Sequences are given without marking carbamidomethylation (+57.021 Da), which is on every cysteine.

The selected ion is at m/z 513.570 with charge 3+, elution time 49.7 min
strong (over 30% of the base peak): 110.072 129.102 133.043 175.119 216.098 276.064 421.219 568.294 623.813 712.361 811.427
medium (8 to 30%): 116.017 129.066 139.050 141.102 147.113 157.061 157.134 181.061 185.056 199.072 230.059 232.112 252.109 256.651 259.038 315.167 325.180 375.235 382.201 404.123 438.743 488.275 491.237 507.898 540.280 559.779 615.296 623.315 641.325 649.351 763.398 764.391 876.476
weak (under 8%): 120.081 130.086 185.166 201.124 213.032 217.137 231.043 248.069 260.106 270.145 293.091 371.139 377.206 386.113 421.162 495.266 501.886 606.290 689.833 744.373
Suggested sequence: CDQCVINHHSLR
Conf.: 99%
Calculated monoisotopic mass: 1537.6878 Da
Backbone bonds with an ion: 10 of 11
Source protein: Uncharacterized protein (TRIADDRAFT_21436, B3RNB7)
Location: 896-907
Matched peaks: 133.043 = a1, 110.072 = imm H, 175.119 = y1, 623.813 = y10-NH3 2+, 276.064 = b2, 568.294 = y9 2+, 763.398 = y6, 375.235 = y3, 649.351 = y5, 232.112 = internal CV-CO, 438.743 = y7 2+, 382.201 = y6 2+, 404.123 = b3, 488.275 = y8 2+, 256.651 = y4 2+, 876.476 = y7, 623.315 = y10-H2O 2+, 507.898 = prec-NH3 3+, 325.180 = y5 2+, 252.109 = internal NH, 559.779 = y9-NH3 2+, 260.106 = internal CV, 689.833 = y11 2+, 248.069 = a2, 201.124 = internal SL, 495.266 = y4-NH3, 386.113 = b3-H2O

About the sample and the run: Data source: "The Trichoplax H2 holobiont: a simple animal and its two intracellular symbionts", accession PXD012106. Taxon: Trichoplax sp. H2. Experimental condition: material: whole animals. The sample was digested using trypsin. Instrument: Q Exactive, HCD.